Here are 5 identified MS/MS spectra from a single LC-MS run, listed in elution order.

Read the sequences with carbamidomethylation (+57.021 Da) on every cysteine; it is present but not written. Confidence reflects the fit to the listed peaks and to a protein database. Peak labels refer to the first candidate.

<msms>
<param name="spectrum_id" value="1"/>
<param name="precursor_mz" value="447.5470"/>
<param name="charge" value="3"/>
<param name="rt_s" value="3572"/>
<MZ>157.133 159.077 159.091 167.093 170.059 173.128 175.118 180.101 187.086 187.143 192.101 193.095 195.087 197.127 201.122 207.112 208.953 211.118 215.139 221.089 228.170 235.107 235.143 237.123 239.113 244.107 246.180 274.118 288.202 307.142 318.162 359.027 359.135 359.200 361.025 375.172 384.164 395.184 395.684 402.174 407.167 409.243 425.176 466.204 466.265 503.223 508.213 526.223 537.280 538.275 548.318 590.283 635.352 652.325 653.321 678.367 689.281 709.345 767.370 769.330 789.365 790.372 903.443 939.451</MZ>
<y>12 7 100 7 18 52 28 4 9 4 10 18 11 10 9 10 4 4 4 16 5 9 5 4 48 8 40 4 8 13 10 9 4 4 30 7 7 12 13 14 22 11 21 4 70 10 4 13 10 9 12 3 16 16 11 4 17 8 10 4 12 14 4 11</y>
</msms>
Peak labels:
immonium W: 159.09
y2-H2O: 228.17
a2: 237.12
y2: 246.18
y5-NH3++: 318.16
DWG internal: 359.14
b3-H2O: 384.16
b3: 402.17
WGY internal: 407.17
y3: 409.24
HTAD internal: 425.18
y4: 466.27
b4: 503.22
b6: 689.28
y6: 767.37
y8: 939.45
Call: YTHTADWGYVK (confidence 95%)
PTMs: none
Molecular formula: C63H85N15O18
Residues the ladder does not order: Y1-H3, V10-K11

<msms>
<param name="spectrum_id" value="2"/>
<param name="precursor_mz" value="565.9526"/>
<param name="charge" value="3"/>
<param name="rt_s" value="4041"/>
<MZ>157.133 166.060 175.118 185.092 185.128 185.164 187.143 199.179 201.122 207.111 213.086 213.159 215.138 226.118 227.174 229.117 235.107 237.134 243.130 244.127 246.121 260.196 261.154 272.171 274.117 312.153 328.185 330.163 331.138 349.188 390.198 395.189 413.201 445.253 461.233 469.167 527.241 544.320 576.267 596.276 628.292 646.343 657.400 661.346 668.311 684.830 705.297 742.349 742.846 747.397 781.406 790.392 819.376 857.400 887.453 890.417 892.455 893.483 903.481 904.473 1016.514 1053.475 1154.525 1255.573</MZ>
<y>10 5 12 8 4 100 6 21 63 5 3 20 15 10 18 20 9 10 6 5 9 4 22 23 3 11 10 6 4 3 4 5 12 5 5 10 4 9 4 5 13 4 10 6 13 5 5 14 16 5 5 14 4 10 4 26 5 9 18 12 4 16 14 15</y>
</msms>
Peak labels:
a2: 185.16
b2: 213.16
y2-NH3: 244.13
y2: 261.15
DIT-H2O internal: 312.15
b3: 328.19
DIT internal: 330.16
y3: 390.20
y4: 461.23
y9++: 527.24
y11++: 628.29
y12++: 684.83
y6: 705.30
y13++: 742.35
y13++ isotope: 742.85
y8: 890.42
y9: 1053.48
y10: 1154.53
y11: 1255.57
Call: LVDITTYGKDEAENK (confidence 99%)
PTMs: none
Molecular formula: C73H118N18O28
Residues the ladder does not order: L1-V2, G8-K9, D10-E11, N14-K15

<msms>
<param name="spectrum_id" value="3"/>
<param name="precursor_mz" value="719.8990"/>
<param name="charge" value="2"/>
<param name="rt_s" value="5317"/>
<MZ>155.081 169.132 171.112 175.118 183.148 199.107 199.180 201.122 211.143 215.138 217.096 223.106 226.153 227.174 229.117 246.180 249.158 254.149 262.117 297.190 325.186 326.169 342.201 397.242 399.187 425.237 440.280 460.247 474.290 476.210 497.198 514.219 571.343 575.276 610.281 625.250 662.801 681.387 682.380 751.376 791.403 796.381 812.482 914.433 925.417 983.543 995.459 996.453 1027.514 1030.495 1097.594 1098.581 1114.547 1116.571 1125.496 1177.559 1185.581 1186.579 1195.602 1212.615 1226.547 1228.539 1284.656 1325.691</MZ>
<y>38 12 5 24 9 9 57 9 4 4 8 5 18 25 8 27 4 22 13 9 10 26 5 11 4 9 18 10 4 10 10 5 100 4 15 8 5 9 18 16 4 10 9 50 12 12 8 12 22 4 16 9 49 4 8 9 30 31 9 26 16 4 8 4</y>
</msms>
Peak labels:
a2: 199.18
b2: 227.17
y2: 246.18
PLD internal: 326.17
b3: 342.20
PLDV internal: 425.24
y4: 474.29
y5: 571.34
b6-NH3: 610.28
y6-H2O: 681.39
y6-NH3: 682.38
y7: 812.48
y9: 983.54
y10: 1097.59
y11: 1212.62
y12: 1325.69
Call: ILDNGNLQPLDVK (confidence 99%)
PTMs: none
Molecular formula: C63H107N17O21
Residues the ladder does not order: G5-N6, L7-Q8, L10-D11, V12-K13

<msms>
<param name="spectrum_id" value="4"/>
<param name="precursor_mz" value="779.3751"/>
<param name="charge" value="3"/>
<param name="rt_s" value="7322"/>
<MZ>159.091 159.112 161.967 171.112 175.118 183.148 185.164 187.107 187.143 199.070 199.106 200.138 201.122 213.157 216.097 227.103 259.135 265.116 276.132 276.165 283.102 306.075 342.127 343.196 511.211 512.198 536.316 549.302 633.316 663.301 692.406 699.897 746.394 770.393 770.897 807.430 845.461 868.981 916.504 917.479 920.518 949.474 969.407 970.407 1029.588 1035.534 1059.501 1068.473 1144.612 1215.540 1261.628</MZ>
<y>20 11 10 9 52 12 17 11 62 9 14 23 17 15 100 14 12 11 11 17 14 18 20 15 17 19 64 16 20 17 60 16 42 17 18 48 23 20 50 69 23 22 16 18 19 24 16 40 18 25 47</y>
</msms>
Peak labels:
y1: 175.12
b2-NH3: 199.07
b2: 216.10
y2-NH3: 259.14
y2: 276.17
PED internal: 342.13
y4: 536.32
y6: 692.41
y7: 807.43
y8: 920.52
y9: 1035.53
y11: 1261.63
Call: TNIDGFQANNPEDLDGVFITR (confidence 90%)
PTMs: none
Molecular formula: C101H154N28O36
Residues the ladder does not order: T1-N2, I3-N10, P11-E12, G16-V17, F18-I19

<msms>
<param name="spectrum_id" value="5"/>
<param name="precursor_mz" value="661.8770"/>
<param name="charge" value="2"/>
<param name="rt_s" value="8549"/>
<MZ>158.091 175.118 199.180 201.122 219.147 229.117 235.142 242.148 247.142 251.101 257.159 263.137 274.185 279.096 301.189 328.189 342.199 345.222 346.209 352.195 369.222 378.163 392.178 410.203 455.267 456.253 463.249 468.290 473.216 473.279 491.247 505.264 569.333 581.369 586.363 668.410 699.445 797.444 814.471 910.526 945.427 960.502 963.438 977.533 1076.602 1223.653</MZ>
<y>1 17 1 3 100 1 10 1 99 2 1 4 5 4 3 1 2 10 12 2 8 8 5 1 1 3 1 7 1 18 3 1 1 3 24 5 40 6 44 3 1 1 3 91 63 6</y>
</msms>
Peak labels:
y1-NH3: 158.09
y1: 175.12
DL-CO internal: 201.12
a2: 219.15
DL internal: 229.12
VY-CO internal: 235.14
LQ internal: 242.15
b2: 247.14
YD-CO internal: 251.10
y2-NH3: 257.16
VY internal: 263.14
y2: 274.19
YD internal: 279.10
DLL internal: 342.20
y3: 345.22
b3: 346.21
VYD internal: 378.16
YDL internal: 392.18
FVY internal: 410.20
y4-H2O: 455.27
y4-NH3: 456.25
y4: 473.28
VYDL internal: 491.25
YDLL internal: 505.26
y5-NH3: 569.33
y5: 586.36
y6: 699.45
y7-NH3: 797.44
y7: 814.47
b8-H2O: 960.50
y8: 977.53
y9: 1076.60
Call: VFVYDLLQAVR (confidence 99%)
PTMs: none
Molecular formula: C63H99N15O16
Residues the ladder does not order: V1-F2

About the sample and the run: The peptides come from proteins digested with trypsin. Spectra from Q Exactive.